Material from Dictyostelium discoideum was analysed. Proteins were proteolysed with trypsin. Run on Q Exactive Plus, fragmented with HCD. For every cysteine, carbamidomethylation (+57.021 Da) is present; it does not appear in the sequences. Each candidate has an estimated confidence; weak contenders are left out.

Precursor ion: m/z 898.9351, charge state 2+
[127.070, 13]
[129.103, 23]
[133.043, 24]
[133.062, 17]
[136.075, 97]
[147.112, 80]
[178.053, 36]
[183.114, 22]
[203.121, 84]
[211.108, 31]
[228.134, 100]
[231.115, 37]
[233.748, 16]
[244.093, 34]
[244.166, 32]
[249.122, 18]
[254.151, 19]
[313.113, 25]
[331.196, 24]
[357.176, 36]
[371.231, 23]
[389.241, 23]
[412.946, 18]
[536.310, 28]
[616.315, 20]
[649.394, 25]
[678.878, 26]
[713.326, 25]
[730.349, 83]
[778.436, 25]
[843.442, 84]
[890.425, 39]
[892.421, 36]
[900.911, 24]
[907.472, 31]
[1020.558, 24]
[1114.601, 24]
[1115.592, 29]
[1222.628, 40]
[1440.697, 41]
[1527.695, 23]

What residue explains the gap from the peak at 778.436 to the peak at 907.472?
Gap 129.036: glutamate (E), residue mass 129.043.

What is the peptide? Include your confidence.
INESMDSIEELFELK (prob. 0.99)

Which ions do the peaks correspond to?
147.11,y1
389.24,y3
536.31,y4
649.39,y5
778.44,y6
907.47,y7
1020.56,y8
1222.63,y10
1440.70,y12
228.13,b2
357.18,b3
129.10,y1-H2O
371.23,y3-H2O
211.11,b2-NH3
890.43,p-NH3++

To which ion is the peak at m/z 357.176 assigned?
The m/z 357.176 peak is b3, meaning the first 3 residues (INE), charge 1+.